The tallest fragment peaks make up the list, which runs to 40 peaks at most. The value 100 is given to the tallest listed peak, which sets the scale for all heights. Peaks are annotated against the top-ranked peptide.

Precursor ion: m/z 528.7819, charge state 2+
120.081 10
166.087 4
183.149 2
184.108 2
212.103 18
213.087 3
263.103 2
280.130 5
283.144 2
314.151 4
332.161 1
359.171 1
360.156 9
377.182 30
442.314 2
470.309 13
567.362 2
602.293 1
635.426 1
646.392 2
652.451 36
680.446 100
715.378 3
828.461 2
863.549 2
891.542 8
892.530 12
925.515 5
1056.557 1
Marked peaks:
mz,ion
120.081,imm. F
925.515,y8
715.378,y6
828.461,y7
1056.557,precursor
602.293,y5
Match: MPILIDFHA (prob. 0.90)
PTMs: none | Bonds covered: 4 of 8 | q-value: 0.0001 | Source protein: Lon protease homolog 2, peroxisomal (LONP2, Q86WA8) | Precursor neutral mass: 1055.549 Da | Order not fixed by the main ion series: I5-A9
Probable co-eluting peptide: RISLPLPNF [z=2] - y1 166.087, y2 280.130, y3 377.182, b4 470.309, b5 567.362, b6 680.446, b8 891.542

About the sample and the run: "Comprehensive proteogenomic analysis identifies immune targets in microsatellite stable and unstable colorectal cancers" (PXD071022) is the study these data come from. Taxon: Homo sapiens. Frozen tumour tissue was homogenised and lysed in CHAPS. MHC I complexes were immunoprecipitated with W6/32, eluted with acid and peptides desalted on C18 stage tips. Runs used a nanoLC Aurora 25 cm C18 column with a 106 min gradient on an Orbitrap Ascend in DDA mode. Sample conditions: material: primary tumor tissue (colon); clinical group: colorectal adenocarcinoma; extract: HLA class I peptides (W6/32 immunoprecipitation). The samples were not digested with a protease. Spectra from Orbitrap Ascend.